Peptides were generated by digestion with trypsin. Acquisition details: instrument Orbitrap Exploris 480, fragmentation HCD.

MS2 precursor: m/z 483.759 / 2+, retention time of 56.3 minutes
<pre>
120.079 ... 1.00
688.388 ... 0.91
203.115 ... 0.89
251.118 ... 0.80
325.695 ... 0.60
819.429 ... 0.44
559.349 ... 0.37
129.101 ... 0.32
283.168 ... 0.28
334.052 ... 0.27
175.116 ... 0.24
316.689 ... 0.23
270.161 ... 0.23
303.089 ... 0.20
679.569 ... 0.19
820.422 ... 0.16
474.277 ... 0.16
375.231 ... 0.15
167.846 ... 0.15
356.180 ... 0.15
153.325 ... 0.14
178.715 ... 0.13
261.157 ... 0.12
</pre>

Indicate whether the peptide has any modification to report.
Nope.

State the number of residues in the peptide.
Number of residues: 8.

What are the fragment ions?
y1 175.116, y3 375.231, y5 559.349, y6 688.388, y7 819.429, a2 251.118, imm(F) 120.079

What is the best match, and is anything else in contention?
FMEALSLR
ID confidence: confident
Close rivals: none in contention

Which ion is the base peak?
Assignment for m/z 120.079: imm(F), i.e. the immonium ion of phenylalanine.

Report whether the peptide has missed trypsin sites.
No missed cleavages.

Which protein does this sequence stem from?
Zinc finger AN1 domain-containing stress-associated protein 12 (SAP12, Q67YE6), residues 157 to 164; it is shared, with other genes numbering 2.

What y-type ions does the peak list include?
y1, y3, y5, y6 and y7.